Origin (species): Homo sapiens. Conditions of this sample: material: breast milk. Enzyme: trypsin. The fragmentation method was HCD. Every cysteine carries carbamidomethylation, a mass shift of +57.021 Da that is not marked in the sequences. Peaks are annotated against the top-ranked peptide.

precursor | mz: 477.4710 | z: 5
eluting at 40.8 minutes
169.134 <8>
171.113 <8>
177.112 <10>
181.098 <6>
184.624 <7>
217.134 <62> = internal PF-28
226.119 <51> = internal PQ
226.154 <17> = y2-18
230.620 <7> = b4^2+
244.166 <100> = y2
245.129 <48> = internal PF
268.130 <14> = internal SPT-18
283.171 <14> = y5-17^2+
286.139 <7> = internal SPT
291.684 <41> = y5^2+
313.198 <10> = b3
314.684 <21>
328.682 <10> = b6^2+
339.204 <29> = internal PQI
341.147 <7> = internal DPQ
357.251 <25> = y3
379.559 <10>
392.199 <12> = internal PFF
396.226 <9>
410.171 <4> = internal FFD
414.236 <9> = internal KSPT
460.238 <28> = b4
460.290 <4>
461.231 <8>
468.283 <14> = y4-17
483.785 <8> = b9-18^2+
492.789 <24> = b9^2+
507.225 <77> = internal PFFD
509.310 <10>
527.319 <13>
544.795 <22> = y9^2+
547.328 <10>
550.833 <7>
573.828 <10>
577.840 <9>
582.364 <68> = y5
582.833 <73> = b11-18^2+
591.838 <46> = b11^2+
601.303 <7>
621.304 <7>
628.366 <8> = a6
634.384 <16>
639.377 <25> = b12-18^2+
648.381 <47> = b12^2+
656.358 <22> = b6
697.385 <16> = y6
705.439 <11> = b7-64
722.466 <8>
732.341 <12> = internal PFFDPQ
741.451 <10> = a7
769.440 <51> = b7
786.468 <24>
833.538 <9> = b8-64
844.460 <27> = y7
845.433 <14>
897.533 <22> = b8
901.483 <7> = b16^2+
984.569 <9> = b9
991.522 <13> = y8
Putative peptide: GRVM[Oxidation]PVLKSPTIPFFDPQIPK
Chance of being right: 0.99
Mass error: +2.2 ppm | Cleavages seen: 14 of 20 | Protein match: Beta-casein (CSN2, P05814) | Neutral mass: 2382.319 Da | Order not fixed by the main ion series: G1-V3, P5-V6, P10-T11, P17-Q18, P20-K21